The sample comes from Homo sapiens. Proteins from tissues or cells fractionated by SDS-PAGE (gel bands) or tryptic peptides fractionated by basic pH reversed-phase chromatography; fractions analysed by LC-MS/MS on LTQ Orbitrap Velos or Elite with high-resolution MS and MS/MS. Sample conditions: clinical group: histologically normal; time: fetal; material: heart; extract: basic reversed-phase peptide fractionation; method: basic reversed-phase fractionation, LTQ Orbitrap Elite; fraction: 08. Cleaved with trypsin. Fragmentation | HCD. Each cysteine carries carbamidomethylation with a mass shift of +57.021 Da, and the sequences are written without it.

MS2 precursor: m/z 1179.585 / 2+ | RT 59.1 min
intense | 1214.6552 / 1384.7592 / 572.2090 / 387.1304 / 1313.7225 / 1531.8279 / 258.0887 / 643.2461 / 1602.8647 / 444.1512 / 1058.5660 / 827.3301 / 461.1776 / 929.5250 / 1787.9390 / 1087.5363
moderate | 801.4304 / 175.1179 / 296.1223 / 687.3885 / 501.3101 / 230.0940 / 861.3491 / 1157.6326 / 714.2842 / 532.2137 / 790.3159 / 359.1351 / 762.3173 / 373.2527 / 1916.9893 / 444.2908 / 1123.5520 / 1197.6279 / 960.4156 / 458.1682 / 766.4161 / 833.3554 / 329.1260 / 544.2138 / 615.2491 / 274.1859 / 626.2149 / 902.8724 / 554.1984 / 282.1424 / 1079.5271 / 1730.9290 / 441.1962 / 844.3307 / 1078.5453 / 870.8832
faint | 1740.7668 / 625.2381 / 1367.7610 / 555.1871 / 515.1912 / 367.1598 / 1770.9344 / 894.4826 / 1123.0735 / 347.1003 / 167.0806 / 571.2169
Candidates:
#1 [Acetyl]-AAPCEGQAFAVGVEKNWGAVVR	99%
Chemical formula: C104H160N30O31S; Explained intensity: 79%; Backbone bonds with an ion: 20 of 21; Protein: Zinc finger C3HC-type protein 1 (ZC3HC1, Q86WB0); Organism: Homo sapiens; Observed mass: 2357.155 Da
Labelled peaks:
- b2-H2O, 167.0806
- y1, 175.1179
- int PC-CO, 230.0940
- int PC, 258.0887
- y2, 274.1859
- b3, 282.1424
- int APC, 329.1260
- int CEG, 347.1003
- y3, 373.2527
- int PCE, 387.1304
- int PCEG, 444.1512
- y4, 444.2908
- int APCE, 458.1682
- y5, 501.3101
- b5, 571.2169
- int PCEGQ, 572.2090
- int PCEGQA, 643.2461
- y6, 687.3885
- y14++, 766.4161
- y7, 801.4304
- b8, 827.3301
- y17++, 894.4826
- y8, 929.5250
- y9, 1058.5660
- y20++, 1087.5363
- y10, 1157.6326
- y11-NH3, 1197.6279
- y11, 1214.6552
- y12, 1313.7225
- y13, 1384.7592
- y14, 1531.8279
- y15, 1602.8647
- y16, 1730.9290
- y17, 1787.9390
- y18, 1916.9893